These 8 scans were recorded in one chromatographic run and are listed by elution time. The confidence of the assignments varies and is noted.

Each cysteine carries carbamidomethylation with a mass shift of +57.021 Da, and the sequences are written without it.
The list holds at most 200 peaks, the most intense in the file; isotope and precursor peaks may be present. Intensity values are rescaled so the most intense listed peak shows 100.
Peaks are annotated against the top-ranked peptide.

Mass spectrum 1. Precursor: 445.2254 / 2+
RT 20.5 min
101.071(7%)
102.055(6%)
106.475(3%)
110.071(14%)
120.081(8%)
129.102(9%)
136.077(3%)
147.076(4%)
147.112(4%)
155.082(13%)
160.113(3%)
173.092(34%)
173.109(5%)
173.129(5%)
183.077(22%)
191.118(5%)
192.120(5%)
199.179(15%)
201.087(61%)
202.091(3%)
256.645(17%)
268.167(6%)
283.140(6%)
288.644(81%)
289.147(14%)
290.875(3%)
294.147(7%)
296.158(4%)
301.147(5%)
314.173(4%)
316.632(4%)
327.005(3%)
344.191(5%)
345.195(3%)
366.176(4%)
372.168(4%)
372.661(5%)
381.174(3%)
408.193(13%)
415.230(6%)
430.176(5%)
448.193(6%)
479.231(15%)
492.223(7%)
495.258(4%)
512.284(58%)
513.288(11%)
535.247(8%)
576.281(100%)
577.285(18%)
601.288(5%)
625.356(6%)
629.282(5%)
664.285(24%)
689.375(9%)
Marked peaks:
y1 147.112
y2 294.147
y3 408.193
y4 479.231
y5 576.281
y5(2+) 288.644
y6 689.375
b2 201.087
b3 314.173
y1-H2O 129.102
y3-CH4SO 344.191
y4-CH4SO 415.230
y5-CH4SO 512.284
y5-CH4SO(2+) 256.645
b2-H2O 183.077
b3-H2O 296.158
a1 102.055
a2 173.092
internal-PAN 283.140
internal-PANM(ox) 430.176
b2 iso1 202.091
y5(2+) iso1 289.147
y5-CH4SO iso1 513.288
y5 iso1 577.285
Top hit: EALPANM(ox)K (fairly high, 95%)

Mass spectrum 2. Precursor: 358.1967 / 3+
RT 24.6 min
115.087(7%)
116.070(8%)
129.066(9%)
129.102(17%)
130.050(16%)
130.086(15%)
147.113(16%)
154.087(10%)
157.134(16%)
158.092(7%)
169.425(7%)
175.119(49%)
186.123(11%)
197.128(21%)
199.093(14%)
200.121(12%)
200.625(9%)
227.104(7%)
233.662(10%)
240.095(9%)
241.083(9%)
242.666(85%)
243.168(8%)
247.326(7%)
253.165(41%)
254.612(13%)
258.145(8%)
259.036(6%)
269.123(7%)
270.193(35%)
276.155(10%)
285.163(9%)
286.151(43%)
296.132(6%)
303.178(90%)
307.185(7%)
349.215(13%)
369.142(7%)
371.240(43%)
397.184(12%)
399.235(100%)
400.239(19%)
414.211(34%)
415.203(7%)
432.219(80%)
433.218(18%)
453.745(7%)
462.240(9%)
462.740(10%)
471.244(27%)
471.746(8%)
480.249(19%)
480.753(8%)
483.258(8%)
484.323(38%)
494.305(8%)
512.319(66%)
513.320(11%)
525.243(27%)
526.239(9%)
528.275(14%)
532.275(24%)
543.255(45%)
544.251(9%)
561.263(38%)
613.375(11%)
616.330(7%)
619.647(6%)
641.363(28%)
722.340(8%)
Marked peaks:
y1 175.119
y2 303.178
y3 432.219
y4 561.263
y7(2+) 480.249
b2 270.193
b3 399.235
b3(2+) 200.121
b4 512.319
b5 641.363
y1-NH3 158.092
y2-NH3 286.151
y3-H2O 414.211
y4-H2O 543.255
y7-H2O(2+) 471.244
b2-NH3 253.165
b4-H2O 494.305
a3 371.240
a4 484.323
internal-RELE 528.275
b3 iso1 400.239
y7-H2O(2+) iso1 471.746
y7(2+) iso1 480.753
b4 iso1 513.320
Top hit: LRELEEQR (medium, 75%); else IREIEEQR (very low, 25%)
The I/L forms fit the peaks equally well.

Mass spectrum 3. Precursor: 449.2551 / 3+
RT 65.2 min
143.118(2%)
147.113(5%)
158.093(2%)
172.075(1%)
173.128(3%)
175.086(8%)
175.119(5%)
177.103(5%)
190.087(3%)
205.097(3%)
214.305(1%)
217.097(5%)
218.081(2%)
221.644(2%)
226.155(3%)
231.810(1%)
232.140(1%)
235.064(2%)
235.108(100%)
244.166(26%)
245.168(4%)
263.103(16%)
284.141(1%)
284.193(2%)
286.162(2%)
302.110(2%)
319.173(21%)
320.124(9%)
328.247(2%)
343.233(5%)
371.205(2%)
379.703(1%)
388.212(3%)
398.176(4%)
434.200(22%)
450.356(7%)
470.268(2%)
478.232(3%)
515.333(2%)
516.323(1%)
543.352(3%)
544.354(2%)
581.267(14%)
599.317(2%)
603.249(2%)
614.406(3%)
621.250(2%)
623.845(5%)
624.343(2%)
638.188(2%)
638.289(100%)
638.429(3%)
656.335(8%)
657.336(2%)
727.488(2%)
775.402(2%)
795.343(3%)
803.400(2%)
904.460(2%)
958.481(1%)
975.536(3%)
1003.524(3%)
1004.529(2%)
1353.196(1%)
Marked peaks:
y1 147.113
y2 244.166
y3 343.233
y5 543.352
y9 975.536
y11(2+) 623.845
b3 371.205
b4 470.268
b5 599.317
b6 656.335
b7 803.400
b9 1003.524
y2-H2O 226.155
b3-H2O(2+) 177.103
y2 iso1 245.168
y5 iso1 544.354
y11(2+) iso1 624.343
b6 iso1 657.336
b9 iso1 1004.529
Top hit: VDRVEGFSIVPK (high, 99%)

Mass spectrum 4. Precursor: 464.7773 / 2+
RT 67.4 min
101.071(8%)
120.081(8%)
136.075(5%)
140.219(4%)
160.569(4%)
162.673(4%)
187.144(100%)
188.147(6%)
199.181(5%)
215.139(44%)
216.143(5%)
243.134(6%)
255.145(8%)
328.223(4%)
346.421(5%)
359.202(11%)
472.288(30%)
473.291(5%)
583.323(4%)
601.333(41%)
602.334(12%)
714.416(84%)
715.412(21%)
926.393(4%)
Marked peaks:
y3 359.202
y4 472.288
y5 601.333
y6 714.416
b2 215.139
b3 328.223
y2-NH3 255.145
y5-H2O 583.323
a2 187.144
internal-LE 243.134
a2 iso1 188.147
b2 iso1 216.143
y4 iso1 473.291
y5 iso1 602.334
Top hit: TLLELSPR (low, 45%); else TILEISPR (low, 45%)
The I/L forms fit the peaks equally well.

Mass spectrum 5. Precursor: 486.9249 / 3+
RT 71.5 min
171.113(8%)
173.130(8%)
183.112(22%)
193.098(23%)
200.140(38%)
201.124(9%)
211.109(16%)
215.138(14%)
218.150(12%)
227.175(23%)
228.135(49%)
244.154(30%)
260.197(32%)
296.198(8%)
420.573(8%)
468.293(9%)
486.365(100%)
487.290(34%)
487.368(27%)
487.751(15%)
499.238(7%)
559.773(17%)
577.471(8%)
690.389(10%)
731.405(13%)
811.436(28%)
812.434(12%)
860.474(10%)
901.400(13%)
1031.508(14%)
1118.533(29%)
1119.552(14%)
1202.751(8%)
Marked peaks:
y2 218.150
y4 468.293
y7 811.436
y9 1031.508
y10 1118.533
y10(2+) 559.773
b2 228.135
y2-NH3 201.124
b2-NH3 211.109
a2 200.140
y7 iso1 812.434
Top hit: LNISGYDDLHIAK (fairly high, 95%)

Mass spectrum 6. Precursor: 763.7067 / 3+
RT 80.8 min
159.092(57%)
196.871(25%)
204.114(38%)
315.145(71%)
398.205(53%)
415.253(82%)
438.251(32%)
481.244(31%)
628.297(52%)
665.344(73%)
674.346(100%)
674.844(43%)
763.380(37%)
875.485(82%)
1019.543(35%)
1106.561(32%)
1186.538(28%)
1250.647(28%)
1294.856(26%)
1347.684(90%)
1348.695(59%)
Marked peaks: none
Top hit: none found

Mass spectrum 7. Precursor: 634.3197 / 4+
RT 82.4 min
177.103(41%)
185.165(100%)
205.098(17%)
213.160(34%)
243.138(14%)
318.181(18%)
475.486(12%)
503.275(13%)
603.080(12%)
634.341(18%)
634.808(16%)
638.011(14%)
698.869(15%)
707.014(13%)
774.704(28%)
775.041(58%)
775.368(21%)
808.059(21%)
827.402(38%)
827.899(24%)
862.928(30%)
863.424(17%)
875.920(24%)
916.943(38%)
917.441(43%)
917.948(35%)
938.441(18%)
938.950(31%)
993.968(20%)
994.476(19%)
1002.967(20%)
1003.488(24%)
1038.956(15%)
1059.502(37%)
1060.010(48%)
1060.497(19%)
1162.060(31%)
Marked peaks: none
Top hit: no peptide assigned

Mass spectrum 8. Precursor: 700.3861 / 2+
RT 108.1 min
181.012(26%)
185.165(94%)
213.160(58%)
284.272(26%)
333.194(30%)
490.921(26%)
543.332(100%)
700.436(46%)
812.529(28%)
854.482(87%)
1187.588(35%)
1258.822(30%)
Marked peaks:
y2 333.194
y4 543.332
y7 854.482
b2 213.160
a2 185.165
Top hit: VLADFPVDPIWK (fairly high, 90%)

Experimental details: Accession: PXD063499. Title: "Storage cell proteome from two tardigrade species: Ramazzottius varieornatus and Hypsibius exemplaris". Organisms in this study: Ramazzottius varieornatus and Hypsibius exemplaris. Two tardigrade species with different desiccation tolerance were compared by proteomics of their isolated storage cells, aiming to identify protein differences that could explain the tolerance disparity. Storage cells were isolated from starved adult animals of each species. Recorded for this sample: material: storage cells; treatment: starved 48 h. For digestion, trypsin was used. Instrument and fragmentation method: Orbitrap Exploris 480, HCD.